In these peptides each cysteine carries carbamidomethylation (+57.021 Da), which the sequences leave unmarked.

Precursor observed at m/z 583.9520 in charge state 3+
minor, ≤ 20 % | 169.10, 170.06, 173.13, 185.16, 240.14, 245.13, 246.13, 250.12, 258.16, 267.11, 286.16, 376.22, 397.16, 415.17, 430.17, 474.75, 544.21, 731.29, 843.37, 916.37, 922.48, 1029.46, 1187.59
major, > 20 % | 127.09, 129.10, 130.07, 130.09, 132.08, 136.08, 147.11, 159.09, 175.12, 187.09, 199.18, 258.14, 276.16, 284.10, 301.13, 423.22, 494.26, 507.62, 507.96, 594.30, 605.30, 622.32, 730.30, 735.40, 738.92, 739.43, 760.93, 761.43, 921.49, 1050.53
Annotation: y1-H2O 129.10, y2-NH3++ 130.07, y1-NH3 130.09, imm. Y 136.08, y1 147.11, imm. W 159.09, y2-H2O 258.14, a2 258.16, internal HE 267.11, y2 276.16, b2 286.16, internal WN 301.13, internal NYH 415.17, y3 423.22, internal YHE 430.17, y4 494.26, internal NYHE 544.21, y9++ 594.30, y5-NH3 605.30, y5 622.32, y6 735.40, y7 921.49, y8 1050.53, y9 1187.59
Candidate: VWNYHEWIQAFEK
Match confidence: 0.99
Modifications: none
Molecular formula: C85H112N20O21
Theoretical neutral mass: 1748.8311 Da
Share of listed intensity explained: 58%
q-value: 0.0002
Observed mass: 1748.834 Da

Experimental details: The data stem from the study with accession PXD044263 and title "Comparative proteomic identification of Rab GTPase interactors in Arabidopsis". Species sampled: Arabidopsis thaliana. Experimental condition: strain: Col-0; material: roots; treatment: naphthyl acetic acid; dose: 5 µM; time: 3 days after treatment (17 days growth); medium: 0.3x Murashige and Skoog, 1% sucrose, liquid; extract: anti-GFP co-immunoprecipitation of crosslinked microsomes. Digestion: trypsin. Acquired on Q Exactive.